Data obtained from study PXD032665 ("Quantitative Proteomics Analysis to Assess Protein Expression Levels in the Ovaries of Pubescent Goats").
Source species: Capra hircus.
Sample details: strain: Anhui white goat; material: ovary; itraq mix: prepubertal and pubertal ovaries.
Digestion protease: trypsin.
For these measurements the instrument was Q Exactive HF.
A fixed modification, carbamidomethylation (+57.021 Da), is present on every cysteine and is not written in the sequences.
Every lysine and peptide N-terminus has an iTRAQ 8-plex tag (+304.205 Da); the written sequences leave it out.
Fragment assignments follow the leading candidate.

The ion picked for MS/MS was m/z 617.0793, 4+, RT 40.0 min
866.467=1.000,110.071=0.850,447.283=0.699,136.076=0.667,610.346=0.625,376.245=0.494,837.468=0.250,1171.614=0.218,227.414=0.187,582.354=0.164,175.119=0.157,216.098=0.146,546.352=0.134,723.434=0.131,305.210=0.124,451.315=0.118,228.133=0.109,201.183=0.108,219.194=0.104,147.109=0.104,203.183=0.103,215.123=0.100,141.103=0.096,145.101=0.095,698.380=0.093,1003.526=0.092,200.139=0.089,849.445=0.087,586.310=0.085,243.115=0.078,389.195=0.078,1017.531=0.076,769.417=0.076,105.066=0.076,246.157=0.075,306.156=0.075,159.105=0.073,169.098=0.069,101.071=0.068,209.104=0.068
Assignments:
mz,ion
101.071,imm Q
110.071,imm H
136.076,imm Y
141.103,int PA-CO
169.098,int PA
175.119,y1+
200.139,int LN-CO
209.104,int AH
216.098,int SQ
228.133,int LN
246.157,y2+
306.156,int PAH
376.245,b1+
447.283,b2+
582.354,a3+
586.310,y11++
610.346,b3+
698.380,y6+
723.434,b4+
769.417,y7+
837.468,b5+
849.445,y8-NH3+
866.467,y8+
1003.526,y9+
1171.614,y11+
Putative peptide: AAYLNLSQEPAHPAMALHAR - secure, 99%
Mods: only the fixed ones
Share of listed intensity explained: 81%
Bonds covered: 12 of 19
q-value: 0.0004
Measured neutral mass: 2464.288 Da